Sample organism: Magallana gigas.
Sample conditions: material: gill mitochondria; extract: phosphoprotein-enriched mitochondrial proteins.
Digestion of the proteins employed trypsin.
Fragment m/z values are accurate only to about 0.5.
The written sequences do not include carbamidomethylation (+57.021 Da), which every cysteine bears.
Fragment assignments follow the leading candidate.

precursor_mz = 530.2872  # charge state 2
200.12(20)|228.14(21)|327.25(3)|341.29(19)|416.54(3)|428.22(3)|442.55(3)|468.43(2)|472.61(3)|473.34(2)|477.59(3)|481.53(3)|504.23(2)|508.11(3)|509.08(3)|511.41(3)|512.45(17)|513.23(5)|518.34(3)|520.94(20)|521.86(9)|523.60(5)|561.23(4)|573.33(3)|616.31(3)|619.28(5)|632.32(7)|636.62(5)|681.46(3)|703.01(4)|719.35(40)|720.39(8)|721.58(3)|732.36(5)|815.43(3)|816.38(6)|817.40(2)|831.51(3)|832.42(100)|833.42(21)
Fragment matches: 561.23 is y5; 632.32 is y6; 719.35 is y7; 832.42 is y8; 473.34 is y9++; 228.14 is b2; 341.29 is b3; 815.43 is y8-NH3; 200.12 is a2 or y2-H2O; 520.94 is precursor-H2O++; 720.39 is y7 iso1; 833.42 is y8 iso1
Assignment: NIISADDLAK
Estimated probability: 99%
Lower-ranked matches: none in contention
Modified residues: none
Share of listed intensity explained: 69%
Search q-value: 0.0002
From protein: Spectrin alpha chain (CGI_10025721, K1R401)
Protein positions: 395-404
Order taken from the database: D6-K10